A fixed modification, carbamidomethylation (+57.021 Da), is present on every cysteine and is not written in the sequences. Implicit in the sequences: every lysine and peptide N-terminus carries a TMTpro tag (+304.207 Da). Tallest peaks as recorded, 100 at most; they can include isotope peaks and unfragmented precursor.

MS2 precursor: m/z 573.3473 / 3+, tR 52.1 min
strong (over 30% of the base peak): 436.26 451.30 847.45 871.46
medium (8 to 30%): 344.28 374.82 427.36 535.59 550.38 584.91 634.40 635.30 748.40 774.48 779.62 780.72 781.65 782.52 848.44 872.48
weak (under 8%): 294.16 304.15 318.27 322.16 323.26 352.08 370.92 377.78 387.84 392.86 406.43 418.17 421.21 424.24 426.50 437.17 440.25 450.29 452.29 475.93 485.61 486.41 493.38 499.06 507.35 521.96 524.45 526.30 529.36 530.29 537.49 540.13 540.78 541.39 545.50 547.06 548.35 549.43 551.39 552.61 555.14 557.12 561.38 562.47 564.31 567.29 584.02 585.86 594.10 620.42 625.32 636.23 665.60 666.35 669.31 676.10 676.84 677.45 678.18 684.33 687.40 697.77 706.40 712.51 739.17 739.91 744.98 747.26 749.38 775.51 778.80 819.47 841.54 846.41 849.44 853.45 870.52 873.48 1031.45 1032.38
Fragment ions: 451.30 -> y1 | 550.38 -> y2 | 687.40 -> y3 | 344.28 -> y3 2+ | 774.48 -> y4 | 871.46 -> y5 | 635.30 -> b3 | 748.40 -> b4 | 374.82 -> b4 2+ | 847.45 -> b5 | 424.24 -> b5 2+ | 584.91 -> b8 2+ | 634.40 -> b9 2+ | 427.36 -> y5-H2O 2+ | 436.26 -> b1 or y5 2+ | 452.29 -> y1 isotope | 551.39 -> y2 isotope | 636.23 -> b3 isotope | 749.38 -> b4 isotope | 775.51 -> y4 isotope | 848.44 -> b5 isotope | 872.48 -> y5 isotope
Putative peptide: MAQLVPSHVK
Probability: 0.99
PTMs: only the fixed ones; Calculated mass: 1717.0206 Da; Explained intensity: 65%; Backbone bonds with an ion: 7 of 9; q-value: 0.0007; Neutral mass: 1717.020 Da; Order not fixed by the main ion series: M1-Q3

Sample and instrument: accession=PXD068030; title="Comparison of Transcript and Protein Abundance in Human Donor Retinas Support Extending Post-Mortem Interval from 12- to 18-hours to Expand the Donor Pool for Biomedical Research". Source organism: Homo sapiens. Recorded for this sample: material: retina (macular punch inferior to fovea); mixed in multiplex: post-mortem interval 12 h and 18 h, 7 donors; fraction: high pH fraction 32% acetonitrile. Proteins were subjected to digestion with trypsin. Recorded with CID fragmentation (instrument: Orbitrap Eclipse). Low-resolution MS/MS; allow 0.5 m/z on fragment masses.